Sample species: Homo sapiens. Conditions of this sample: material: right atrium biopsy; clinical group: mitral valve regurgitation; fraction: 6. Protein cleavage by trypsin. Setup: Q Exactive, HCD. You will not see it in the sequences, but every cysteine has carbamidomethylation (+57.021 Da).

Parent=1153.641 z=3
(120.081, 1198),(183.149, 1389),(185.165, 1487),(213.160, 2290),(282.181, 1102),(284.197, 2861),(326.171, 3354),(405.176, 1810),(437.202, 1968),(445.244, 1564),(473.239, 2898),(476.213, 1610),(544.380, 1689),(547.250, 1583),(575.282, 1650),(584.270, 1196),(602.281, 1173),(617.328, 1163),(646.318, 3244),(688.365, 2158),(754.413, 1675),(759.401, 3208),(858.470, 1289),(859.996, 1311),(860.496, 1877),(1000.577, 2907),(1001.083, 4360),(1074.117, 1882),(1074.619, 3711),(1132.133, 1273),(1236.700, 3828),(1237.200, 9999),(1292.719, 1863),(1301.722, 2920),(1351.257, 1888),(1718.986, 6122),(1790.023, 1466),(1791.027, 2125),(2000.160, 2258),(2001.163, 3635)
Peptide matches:
- IVAFADAAVEPIDFPIAPVYAASMVLKDVGLKK | 90%
Molecular formula: C163H260N36O44S | Calculated monoisotopic mass: 3457.8935 Da | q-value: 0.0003 | Source protein: Acetyl-CoA acetyltransferase, mitochondrial (ACAT1, P24752) | Position in protein: 312-344 | Organism: Homo sapiens | Precursor neutral mass: 3457.901 Da | Residues the ladder does not order: I1-V2, F4-D6, P11-D13, P15-I16, P18-D28, V29-K33
Fragment assignments: 1237.20 [y23^2+ isotope]; 1718.99 [y16]; 1001.08 [y19^2+ isotope]; 1236.70 [y23^2+]; 1074.62 [y20^2+ isotope]; 2001.16 [y19 isotope]; 326.17 [int VEP]; 759.40 [b8]; 1000.58 [y19^2+]; 473.24 [int PIDF]; 284.20 [b3]; 213.16 [b2]; 2000.16 [y19]; 688.37 [b7]; 1791.03 [y17 isotope]; 1074.12 [y20^2+]; 860.50 [y16^2+ isotope]; 405.18 [int AFAD]; 544.38 [y5]; 185.17 [a2]; 1790.02 [y17]; 860.00 [y16^2+]; 858.47 [b9]; 120.08 [Imm-F]; 617.33 [b6]; 282.18 [int PIA]